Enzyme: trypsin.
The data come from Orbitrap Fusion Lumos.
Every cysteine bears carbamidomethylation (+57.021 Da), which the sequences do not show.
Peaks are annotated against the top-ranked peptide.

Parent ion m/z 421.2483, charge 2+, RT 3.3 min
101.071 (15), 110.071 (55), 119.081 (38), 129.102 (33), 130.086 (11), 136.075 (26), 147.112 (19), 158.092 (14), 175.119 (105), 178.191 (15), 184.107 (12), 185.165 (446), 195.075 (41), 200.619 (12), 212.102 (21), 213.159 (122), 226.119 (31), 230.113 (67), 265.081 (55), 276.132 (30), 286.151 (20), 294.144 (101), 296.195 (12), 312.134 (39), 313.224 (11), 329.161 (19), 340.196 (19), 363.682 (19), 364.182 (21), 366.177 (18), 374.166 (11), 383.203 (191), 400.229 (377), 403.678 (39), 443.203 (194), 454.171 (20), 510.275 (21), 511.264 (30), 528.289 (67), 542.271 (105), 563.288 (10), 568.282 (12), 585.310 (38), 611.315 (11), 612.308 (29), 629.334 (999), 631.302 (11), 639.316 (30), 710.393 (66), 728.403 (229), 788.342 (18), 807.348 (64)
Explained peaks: immonium Q (101.071) | y1-NH3 (158.092) | y1 (175.119) | a2 (185.165) | TQ-H2O internal (212.102) | b2 (213.159) | QP internal (226.119) | TQ internal (230.113) | y2-NH3 (286.151) | b3-H2O (296.195) | y3-NH3 (383.203) | y3 (400.229) | y4-H2O (510.275) | y4-NH3 (511.264) | y4 (528.289) | y5-NH3 (612.308) | y5 (629.334) | y6-H2O (710.393) | y6 (728.403)
What it could be:
  IVTQPQR	0.99
Modified residues: none
Error: +0.4 ppm
Intensity explained: 71%
Cleavages seen: 5 of 6
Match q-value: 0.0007
Measured neutral mass: 840.482 Da
Stretches of unproven order: P5-Q6